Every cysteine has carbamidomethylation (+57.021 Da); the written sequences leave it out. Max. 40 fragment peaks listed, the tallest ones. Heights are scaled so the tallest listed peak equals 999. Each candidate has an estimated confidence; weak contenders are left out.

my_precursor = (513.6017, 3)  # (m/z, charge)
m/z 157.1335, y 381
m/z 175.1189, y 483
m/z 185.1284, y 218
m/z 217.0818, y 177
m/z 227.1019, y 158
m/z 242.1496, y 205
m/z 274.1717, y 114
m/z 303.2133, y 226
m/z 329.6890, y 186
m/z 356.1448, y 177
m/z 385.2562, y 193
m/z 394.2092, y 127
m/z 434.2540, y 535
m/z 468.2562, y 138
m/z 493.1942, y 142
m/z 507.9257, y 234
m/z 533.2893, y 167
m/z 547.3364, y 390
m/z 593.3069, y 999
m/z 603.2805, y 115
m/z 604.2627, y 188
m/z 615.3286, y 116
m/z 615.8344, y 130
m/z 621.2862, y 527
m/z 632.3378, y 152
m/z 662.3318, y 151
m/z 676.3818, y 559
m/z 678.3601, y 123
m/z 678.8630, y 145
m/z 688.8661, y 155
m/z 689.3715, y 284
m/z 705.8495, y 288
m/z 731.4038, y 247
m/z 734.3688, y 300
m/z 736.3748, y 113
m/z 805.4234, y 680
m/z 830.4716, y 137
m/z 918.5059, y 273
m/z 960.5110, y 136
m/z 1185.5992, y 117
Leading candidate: KSEEFIEELMKR
Confidence: 0.99
Chemical formula: C67H111N17O22S
Precursor mass error: +1.5 ppm
Intensity explained: 58%
Bond coverage: 10 of 11
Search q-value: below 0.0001
Protein: Succinate dehydrogenase flavoprotein subunit (frdA, O66855)
Protein positions: 424-435
Organism: Aquifex aeolicus
Interpreted peaks: y1 at 175.12 | int(SE) at 217.08 | y4++ at 274.17 | y2 at 303.21 | y5-H2O++ at 329.69 | y6-H2O++ at 394.21 | y3 at 434.25 | int(SEEF) at 493.19 | precursor-NH3+++ at 507.93 | y8++ at 533.29 | y4 at 547.34 | b5-H2O at 603.28 | b5-NH3 at 604.26 | b5 at 621.29 | y10++ at 662.33 | y5 at 676.38 | y11++ at 705.85 | b6 at 734.37 | y6 at 805.42 | y7 at 918.51
Looks chimeric with: LAGLPEEVVEEARK, charge 3, m/z 513.95; its peaks: b2 at 185.13 | b3 at 242.15 | y5 at 632.34 | y6 at 731.40 | y7 at 830.47

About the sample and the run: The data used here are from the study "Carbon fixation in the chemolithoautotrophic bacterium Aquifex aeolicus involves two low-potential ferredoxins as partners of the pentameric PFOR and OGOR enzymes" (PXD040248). Organism of origin: Aquifex aeolicus. The peptides come from proteins digested with trypsin. The instrument in this experiment was Q Exactive; ions were fragmented by HCD.